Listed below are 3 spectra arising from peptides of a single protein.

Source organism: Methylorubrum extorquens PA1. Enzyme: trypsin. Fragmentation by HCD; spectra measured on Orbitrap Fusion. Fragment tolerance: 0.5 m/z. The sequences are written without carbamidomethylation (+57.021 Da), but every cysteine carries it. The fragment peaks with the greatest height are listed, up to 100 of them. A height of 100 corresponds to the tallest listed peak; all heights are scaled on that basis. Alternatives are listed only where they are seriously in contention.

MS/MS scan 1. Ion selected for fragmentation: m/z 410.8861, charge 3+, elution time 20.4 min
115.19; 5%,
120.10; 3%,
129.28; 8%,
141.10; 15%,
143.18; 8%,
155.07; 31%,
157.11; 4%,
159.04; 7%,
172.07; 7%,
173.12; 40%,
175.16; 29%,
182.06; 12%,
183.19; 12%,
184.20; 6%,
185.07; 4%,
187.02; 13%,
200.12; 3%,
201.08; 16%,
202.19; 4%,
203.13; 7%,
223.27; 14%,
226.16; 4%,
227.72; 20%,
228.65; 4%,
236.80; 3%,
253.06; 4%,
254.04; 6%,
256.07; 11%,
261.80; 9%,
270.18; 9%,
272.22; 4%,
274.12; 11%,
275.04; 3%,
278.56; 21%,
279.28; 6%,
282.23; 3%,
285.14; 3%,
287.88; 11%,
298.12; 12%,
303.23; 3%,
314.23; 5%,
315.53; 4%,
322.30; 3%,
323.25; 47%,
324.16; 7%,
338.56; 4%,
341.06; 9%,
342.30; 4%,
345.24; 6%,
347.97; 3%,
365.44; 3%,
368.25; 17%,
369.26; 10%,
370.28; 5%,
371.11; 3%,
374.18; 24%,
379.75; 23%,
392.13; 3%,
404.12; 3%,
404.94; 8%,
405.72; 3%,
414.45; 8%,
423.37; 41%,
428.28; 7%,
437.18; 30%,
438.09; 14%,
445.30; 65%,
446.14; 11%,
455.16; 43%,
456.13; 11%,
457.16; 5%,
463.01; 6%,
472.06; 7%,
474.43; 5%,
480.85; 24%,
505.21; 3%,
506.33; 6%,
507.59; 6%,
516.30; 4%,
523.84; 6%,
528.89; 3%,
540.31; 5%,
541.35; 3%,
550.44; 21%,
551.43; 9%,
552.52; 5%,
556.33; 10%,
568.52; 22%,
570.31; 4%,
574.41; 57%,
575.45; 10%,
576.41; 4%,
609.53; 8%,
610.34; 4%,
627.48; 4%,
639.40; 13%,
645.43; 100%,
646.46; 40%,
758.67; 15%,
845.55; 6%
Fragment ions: 157.11 y1-H2O; 175.16 y1; 182.06 b2-H2O; 200.12 b2; 223.27 y4 2+; 287.88 y5 2+; 303.23 y2; 323.25 y6 2+; 368.25 b4-H2O or y11 3+; 374.18 y3; 379.75 y7 2+; 414.45 y8-H2O 2+; 423.37 y8 2+; 428.28 y4-NH3; 445.30 y4; 446.14 y4 iso1; 480.85 y9 2+; 516.30 y10 2+; 556.33 y5-H2O; 574.41 y5; 575.45 y5 iso1; 639.40 b7-H2O; 645.43 y6; 646.46 y6 iso1; 845.55 y8
Matches: {"QAADSIAEAAKR": "99%"}

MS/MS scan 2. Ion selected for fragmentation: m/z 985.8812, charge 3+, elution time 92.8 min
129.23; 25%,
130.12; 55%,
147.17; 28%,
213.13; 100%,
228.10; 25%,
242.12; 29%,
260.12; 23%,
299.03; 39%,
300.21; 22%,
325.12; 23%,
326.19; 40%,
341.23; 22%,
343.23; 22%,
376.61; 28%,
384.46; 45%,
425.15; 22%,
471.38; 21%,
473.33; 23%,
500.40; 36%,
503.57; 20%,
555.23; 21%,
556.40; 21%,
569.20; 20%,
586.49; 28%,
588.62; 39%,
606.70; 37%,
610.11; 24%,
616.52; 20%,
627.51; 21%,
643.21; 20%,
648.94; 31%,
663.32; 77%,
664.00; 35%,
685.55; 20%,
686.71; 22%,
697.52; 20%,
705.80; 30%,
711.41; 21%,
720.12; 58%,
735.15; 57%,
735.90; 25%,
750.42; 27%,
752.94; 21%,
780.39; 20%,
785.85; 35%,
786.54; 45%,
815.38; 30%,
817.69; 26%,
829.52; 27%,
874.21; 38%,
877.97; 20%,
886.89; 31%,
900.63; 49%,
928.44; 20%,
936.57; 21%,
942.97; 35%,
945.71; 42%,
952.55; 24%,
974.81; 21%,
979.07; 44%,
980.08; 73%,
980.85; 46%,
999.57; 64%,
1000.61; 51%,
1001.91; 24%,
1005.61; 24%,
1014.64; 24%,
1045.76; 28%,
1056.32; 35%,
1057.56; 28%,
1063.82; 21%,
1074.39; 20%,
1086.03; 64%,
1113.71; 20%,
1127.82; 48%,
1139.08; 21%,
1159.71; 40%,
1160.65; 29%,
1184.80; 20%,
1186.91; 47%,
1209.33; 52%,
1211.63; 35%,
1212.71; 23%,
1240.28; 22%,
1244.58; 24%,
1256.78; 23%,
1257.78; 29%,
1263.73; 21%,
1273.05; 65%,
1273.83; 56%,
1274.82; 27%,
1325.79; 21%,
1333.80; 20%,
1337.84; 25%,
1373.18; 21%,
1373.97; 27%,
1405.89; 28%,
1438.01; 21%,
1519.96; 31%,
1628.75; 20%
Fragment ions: 129.23 y1-H2O; 147.17 y1; 242.12 b3 or y2-H2O; 260.12 y2; 500.40 b11 2+; 606.70 b13 2+; 627.51 a7; 663.32 b14 2+; 786.54 b8; 829.52 y7; 886.89 y24 3+; 900.63 b10; 979.07 y17 2+; 980.08 precursor-H2O 3+; 999.57 b11; 1000.61 b11 iso1; 1086.03 y20 2+; 1159.71 y10; 1160.65 y10 iso1; 1211.63 b13; 1212.71 b13 iso1; 1256.78 b24 2+; 1273.05 y23 2+; 1438.01 b15
Matches: {"ALGGIKDMGGVPDLLFVIDTNKEQLAIK": "99%"}

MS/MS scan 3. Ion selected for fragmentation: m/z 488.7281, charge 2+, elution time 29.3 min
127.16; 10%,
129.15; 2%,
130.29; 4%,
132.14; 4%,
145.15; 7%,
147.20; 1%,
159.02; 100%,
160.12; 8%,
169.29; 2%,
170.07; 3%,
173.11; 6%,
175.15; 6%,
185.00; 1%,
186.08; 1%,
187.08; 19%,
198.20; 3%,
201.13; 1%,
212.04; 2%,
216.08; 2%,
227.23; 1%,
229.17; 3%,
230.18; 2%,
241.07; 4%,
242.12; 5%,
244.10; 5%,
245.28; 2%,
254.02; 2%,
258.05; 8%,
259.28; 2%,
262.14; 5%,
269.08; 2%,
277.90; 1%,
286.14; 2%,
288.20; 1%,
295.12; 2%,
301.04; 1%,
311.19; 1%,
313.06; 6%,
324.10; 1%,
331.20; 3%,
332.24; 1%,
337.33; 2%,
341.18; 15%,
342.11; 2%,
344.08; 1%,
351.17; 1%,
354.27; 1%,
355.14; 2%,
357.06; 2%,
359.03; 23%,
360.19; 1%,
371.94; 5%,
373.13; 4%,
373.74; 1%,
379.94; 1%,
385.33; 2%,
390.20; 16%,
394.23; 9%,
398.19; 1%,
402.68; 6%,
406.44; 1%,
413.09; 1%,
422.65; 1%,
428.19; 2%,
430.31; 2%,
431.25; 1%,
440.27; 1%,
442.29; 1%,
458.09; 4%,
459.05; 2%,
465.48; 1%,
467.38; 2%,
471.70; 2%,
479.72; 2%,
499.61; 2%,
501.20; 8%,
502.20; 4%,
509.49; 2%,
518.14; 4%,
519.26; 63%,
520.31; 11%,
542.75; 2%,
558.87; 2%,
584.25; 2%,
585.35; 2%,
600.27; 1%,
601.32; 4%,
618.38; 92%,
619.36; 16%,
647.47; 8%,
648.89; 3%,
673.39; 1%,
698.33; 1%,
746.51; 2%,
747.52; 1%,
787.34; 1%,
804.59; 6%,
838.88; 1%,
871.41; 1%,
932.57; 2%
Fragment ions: 145.15 a2; 159.02 W immonium; 173.11 b2; 175.15 y1; 244.10 y2-H2O; 262.14 y2; 331.20 a3; 341.18 b3-H2O; 359.03 b3; 360.19 b3 iso1; 390.20 y3; 402.68 y6 2+; 458.09 b4; 459.05 b4 iso1; 501.20 y4-H2O; 519.26 y4; 520.31 y4 iso1; 601.32 y5-NH3; 618.38 y5; 619.36 y5 iso1
Matches: {"DGWVEQSR": "99%"}

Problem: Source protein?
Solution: Small ribosomal subunit protein uS2 (rpsB, A9W4G3).

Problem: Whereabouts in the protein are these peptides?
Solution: QAADSIAEAAKR (76-87), ALGGIKDMGGVPDLLFVIDTNKEQLAIK (147-174), DGWVEQSR (340-347).

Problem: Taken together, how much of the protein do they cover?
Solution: 14%, that is 48 of 355 residues.